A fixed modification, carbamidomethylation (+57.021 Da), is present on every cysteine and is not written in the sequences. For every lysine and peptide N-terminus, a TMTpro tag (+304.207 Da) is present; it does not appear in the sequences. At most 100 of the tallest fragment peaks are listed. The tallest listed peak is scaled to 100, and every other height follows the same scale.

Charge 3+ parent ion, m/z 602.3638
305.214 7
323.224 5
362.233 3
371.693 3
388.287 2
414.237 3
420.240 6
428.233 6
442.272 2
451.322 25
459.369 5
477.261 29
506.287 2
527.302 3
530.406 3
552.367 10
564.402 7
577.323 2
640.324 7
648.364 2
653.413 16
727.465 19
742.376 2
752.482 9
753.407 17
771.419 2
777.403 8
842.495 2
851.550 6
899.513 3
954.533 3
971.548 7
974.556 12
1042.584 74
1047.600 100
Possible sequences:
* HQDGLVVVTTK (0.99)
Error: -0.4 ppm
Intensity explained: 22%
Bond coverage: 8 of 10
Marked peaks: 451.322 = y1; 552.367 = y2; 653.413 = y3; 752.482 = y4; 851.550 = y5; 442.272 = b1; 742.376 = b4; 371.693 = b4++; 428.233 = b5++; 954.533 = b6; 527.302 = b7++; 305.214 = cleaved tag

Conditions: Species of origin: Homo sapiens. Sample details: run type: fraction series; extract: whole proteome (no phospho-enrichment); tmt channels: vehicle (DMSO) or ALK inhibitor (AL1), monoculture or coculture with fibroblasts, 4 replicates each; fraction: 15. The protease here was trypsin. For these measurements the instrument was Q Exactive.